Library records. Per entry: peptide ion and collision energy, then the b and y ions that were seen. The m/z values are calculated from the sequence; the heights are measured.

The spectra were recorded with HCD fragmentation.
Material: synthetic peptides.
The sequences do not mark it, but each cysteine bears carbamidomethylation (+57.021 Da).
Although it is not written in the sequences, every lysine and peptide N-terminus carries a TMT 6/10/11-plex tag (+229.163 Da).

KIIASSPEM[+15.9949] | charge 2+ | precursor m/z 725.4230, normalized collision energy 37
-----
166.0532[390] (y1)
295.0958[140] (y2)
392.1486[800] (y3)
442.8203[630] (b4++)
479.1806[100] (y4)
486.3363[1000] (b5++)
529.8524[990] (b6++)
578.3787[30] (b7++)
587.4281[750] (b1)
642.9000[460] (b8++)
700.5121[510] (b2)
813.5963[490] (b3)
884.6334[500] (b4)
971.6653[480] (b5)
1058.6974[380] (b6)
1284.7927[40] (b8)
-----

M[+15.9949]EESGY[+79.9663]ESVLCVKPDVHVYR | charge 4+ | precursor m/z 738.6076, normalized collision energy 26
-----
175.1190[20] (y1)
287.6584[20] (y4++)
337.1927[110] (y5++)
338.1823[30] (y2)
414.9101[20] (y8+++)
437.2507[20] (y3)
443.2325[80] (y7++)
501.2764[40] (y10+++)
506.2482[20] (b2)
538.9711[170] (y11+++)
571.9939[80] (y12+++)
574.3096[30] (y4)
601.0046[50] (y13+++)
621.8615[190] (y8++)
635.2908[150] (b3)
644.0188[20] (y14+++)
671.3956[200] (y9++)
673.3780[80] (y5)
744.0358[50] (y16+++)
751.4110[650] (y10++)
773.0465[60] (y17+++)
779.3443[250] (b5)
807.9530[1000] (y11++)
857.4872[210] (y12++)
885.4577[280] (y7)
901.0032[290] (y13++)
965.5245[120] (y14++)
1022.3740[150] (b6)
1033.9827[50] (b13++)
1087.0393[30] (y15++)
1140.0225[30] (b15++)
1151.4165[60] (b7)
1238.4486[80] (b8)
1337.5170[50] (b9)
-----

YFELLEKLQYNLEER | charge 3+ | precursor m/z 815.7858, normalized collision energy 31
-----
175.1190[540] (y1)
304.1616[940] (y2)
393.2336[290] (b1)
433.2041[60] (y3)
540.3019[90] (b2)
546.2882[30] (y4)
660.3311[90] (y5)
669.3445[270] (b3)
691.4102[380] (b7++)
711.4011[370] (y9++)
747.9523[310] (b8++)
775.9224[140] (y10++)
782.4286[190] (b4)
811.9816[430] (b9++)
823.3945[150] (y6)
832.4645[100] (y11++)
889.0065[250] (y12++)
893.5132[210] (b10++)
895.5127[120] (b5)
950.5347[300] (b11++)
951.4531[190] (y7)
953.5278[140] (y13++)
1007.0767[220] (b12++)
1024.5553[200] (b6)
1027.0620[380] (y14++)
1064.5371[160] (y8)
1071.5980[1000] (b13++)
1136.1193[600] (b14++)
1421.7950[20] (y9)
1550.8376[20] (y10)
1622.9558[20] (b9)
-----

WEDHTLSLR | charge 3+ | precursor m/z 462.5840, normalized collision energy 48
-----
175.1190[1000] (y1)
288.2030[120] (y2)
375.2350[410] (y3)
399.1926[140] (b4++)
416.2495[420] (b1)
488.3191[390] (y4)
545.2921[470] (b2)
589.3668[260] (y5)
660.3190[970] (b3)
726.4257[50] (y6)
797.3780[20] (b4)
-----

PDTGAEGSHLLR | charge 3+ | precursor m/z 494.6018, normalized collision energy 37
-----
175.1190[530] (y1)
269.6766[360] (y4++)
288.2030[300] (y2)
313.1927[120] (y5++)
341.7034[180] (y6++)
401.2871[510] (y3)
406.2247[50] (y7++)
442.2499[390] (b2)
538.3460[330] (y4)
541.2592[80] (b9++)
543.2976[150] (b3)
600.3190[1000] (b4)
625.3780[190] (y5)
654.3433[30] (b11++)
671.3562[660] (b5)
682.3995[660] (y6)
800.3987[140] (b6)
811.4421[300] (y7)
857.4202[140] (b7)
882.4792[70] (y8)
939.5007[90] (y9)
944.4523[150] (b8)
1040.5483[30] (y10)
1155.5753[40] (y11)
-----

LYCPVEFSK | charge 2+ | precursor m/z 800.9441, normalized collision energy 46
-----
343.2543[1000] (b1)
376.2757[190] (y1)
463.3078[170] (y2)
506.3176[350] (b2)
610.3762[140] (y3)
666.3483[170] (b3)
739.4188[90] (y4)
763.4010[30] (b4)
838.4872[30] (y5)
935.5400[40] (y6)
991.5120[30] (b6)
1095.5706[30] (y7)
-----

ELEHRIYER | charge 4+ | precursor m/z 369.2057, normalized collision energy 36
-----
175.1190[370] (y1)
291.8279[100] (y6+++)
298.8380[20] (b5+++)
304.1616[110] (y2)
359.2128[1000] (b1)
368.7086[180] (y5++)
369.7028[30] (b4++)
437.2381[540] (y6++)
447.7534[40] (b5++)
467.2249[190] (y3)
472.2969[270] (b2)
501.7594[120] (y7++)
558.3015[30] (y8++)
580.3090[240] (y4)
601.3395[110] (b3)
-----

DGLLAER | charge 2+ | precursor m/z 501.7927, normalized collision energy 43
-----
175.1190[1000] (y1)
304.1616[60] (y2)
345.1971[880] (b1)
375.1987[70] (y3)
402.2186[160] (b2)
488.2827[50] (y4)
515.3027[470] (b3)
628.3867[300] (b4)
658.3882[630] (y6)
699.4238[110] (b5)
-----

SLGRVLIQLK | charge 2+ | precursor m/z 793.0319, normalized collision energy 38
-----
317.2022[220] (b1)
376.2757[1000] (y1)
430.2863[130] (b2)
487.3078[50] (b3)
489.3598[510] (y2)
548.8557[180] (b8++)
549.8817[50] (y7++)
578.3924[50] (y8++)
605.3976[80] (b9++)
617.4184[330] (y3)
634.9344[40] (y9++)
643.4089[240] (b4)
730.5024[200] (y4)
742.4773[60] (b5)
843.5865[180] (y5)
855.5613[90] (b6)
942.6549[180] (y6)
968.6454[110] (b7)
1096.7040[120] (b8)
1155.7775[30] (y8)
1209.7881[120] (b9)
1268.8616[30] (y9)
-----

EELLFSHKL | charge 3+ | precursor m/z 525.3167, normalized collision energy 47
-----
313.7130[60] (y3++)
357.2290[10] (y4++)
359.2128[210] (b1)
488.2554[1000] (b2)
489.3598[380] (y2)
601.3395[700] (b3)
626.4187[80] (y3)
713.4507[80] (y4)
714.4235[310] (b4)
860.5192[20] (y5)
861.4919[60] (b5)
948.5240[20] (b6)
-----

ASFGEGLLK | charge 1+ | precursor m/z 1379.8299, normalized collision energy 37
-----
301.2073[330] (b1)
376.2757[790] (y1)
388.2393[470] (b2)
489.3598[470] (y2)
535.3077[300] (b3)
592.3292[310] (b4)
602.4438[150] (y3)
659.4653[540] (y4)
721.3718[540] (b5)
778.3933[1000] (b6)
845.5294[270] (y6)
891.4774[640] (b7)
992.5978[120] (y7)
1004.5614[170] (b8)
1079.6299[220] (y8)
-----

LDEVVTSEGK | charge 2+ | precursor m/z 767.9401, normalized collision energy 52
-----
343.2543[250] (b1)
376.2757[110] (y1)
433.2972[130] (y2)
458.2812[1000] (b2)
562.3398[20] (y3)
587.3238[550] (b3)
649.3718[30] (y4)
686.3922[110] (b4)
750.4195[20] (y5)
785.4606[30] (b5)
-----

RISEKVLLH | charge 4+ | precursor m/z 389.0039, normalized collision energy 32
-----
156.0768[1000] (y1)
193.6393[40] (b1++)
269.1608[60] (y2)
358.2342[190] (b5+++)
386.2713[30] (b1)
391.2570[510] (b6+++)
428.9516[730] (b7+++)
466.6463[310] (b8+++)
484.3105[10] (y6++)
527.8265[30] (y7++)
536.8476[120] (b5++)
586.3874[370] (b3)
642.9238[250] (b7++)
715.4300[30] (b4)
-----